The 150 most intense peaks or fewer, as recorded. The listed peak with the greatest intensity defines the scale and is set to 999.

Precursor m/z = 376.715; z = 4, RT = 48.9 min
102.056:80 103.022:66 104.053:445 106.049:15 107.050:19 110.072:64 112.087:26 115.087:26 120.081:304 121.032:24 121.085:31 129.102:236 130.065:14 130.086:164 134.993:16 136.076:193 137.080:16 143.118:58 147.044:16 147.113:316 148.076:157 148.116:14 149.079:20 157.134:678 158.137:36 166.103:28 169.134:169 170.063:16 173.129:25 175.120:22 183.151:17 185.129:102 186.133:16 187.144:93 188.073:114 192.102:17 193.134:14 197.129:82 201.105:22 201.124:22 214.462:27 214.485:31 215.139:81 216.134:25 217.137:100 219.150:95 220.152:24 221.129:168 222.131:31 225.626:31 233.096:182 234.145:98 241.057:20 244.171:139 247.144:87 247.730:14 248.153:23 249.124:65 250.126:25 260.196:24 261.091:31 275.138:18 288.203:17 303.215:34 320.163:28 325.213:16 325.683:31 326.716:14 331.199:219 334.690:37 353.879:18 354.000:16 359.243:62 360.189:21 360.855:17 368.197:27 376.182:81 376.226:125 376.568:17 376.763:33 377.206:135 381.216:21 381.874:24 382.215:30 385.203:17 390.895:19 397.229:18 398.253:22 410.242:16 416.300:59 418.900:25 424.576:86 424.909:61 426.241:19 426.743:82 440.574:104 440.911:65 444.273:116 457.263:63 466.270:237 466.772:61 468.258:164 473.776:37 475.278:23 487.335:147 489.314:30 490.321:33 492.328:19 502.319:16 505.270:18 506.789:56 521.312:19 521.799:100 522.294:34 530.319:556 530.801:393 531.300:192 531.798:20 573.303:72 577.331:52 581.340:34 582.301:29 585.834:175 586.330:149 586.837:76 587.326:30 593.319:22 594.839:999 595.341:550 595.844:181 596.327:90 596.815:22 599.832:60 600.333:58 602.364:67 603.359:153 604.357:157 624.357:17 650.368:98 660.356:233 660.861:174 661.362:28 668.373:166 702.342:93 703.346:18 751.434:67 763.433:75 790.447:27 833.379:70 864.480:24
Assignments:
147.113 → y1+ +K
303.215 → y2+ +R
416.300 → y3+ +L
487.335 → y4+ +A
244.171 → y4++
602.364 → y5+ +D
790.447 → y7+ +ST
473.776 → y8++ +R
530.319 → y9++ +L
353.879 → y9+++
594.839 → y10++ +E
660.356 → y11++ +M
440.574 → y11+++
185.129 → b2+ +AL
129.102 → y1-H2O+
130.086 → y1-NH3+
521.312 → y9-H2O++
521.799 → y9-NH3++
585.834 → y10-H2O++
157.134 → a2+
233.096 → internal-ME-CO
261.091 → internal-ME
102.056 → imm E
104.053 → imm M
112.087 → imm R-NH3
148.116 → y1+ M+1
158.137 → a2+ M+1
186.133 → b2+ M+1
440.911 → y11+++ M+1
595.341 → y10++ M+1
595.844 → y10++ M+2
660.861 → y11++ M+1
661.362 → y11++ M+2
Peptide call: ALMELRSTDALRK
Posterior probability: 0.99
Monoisotopic mass: 1502.8239 Da
Intensity explained: 46%
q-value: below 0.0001
Protein: Plasma membrane calcium-transporting ATPase 1 (Atp2b1, G5E829)
Organism: Mus musculus

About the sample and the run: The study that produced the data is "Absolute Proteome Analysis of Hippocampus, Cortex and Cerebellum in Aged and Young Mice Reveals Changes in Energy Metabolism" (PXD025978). Species sampled: Mus musculus. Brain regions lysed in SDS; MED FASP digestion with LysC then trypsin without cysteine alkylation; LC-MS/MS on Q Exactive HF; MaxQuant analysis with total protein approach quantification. Sample details: strain: C57BL/10J; extract: SDS lysate, MED FASP LysC and trypsin digest. The proteins underwent trypsin digestion. Instrument and fragmentation method: Q Exactive HF, HCD.